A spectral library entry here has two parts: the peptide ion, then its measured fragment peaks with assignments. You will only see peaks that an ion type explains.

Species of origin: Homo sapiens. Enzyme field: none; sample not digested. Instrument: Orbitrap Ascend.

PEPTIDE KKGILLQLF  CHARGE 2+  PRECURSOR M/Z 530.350
120.081;100 = Imm-F
166.087;42 = y_1
279.170;23 = y_2
540.387;19 = b_5
653.474;26 = b_6
764.503;19 = b_7-NH3
781.532;84 = b_7
Probability correct: 0.98

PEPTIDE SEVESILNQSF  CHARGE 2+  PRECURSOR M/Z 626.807
120.081;76 = Imm-F
166.087;71 = y_1
189.087;65 = a_2
199.072;14 = b_2-H2O
217.082;100 = b_2
253.118;63 = y_2
298.141;22 = b_3-H2O
316.150;49 = b_3
330.142;13 = internal-NQS
330.166;15 = internal-ESI
356.194;20 = internal-LNQ
363.168;14 = y_3-H2O
381.178;31 = y_3
443.226;12 = internal-LNQS
445.195;23 = b_4
495.221;14 = y_4
514.217;24 = b_5-H2O
590.296;13 = y_5-H2O
608.305;15 = y_5
645.314;15 = b_6
740.389;24 = b_7-H2O
Probability correct: 0.99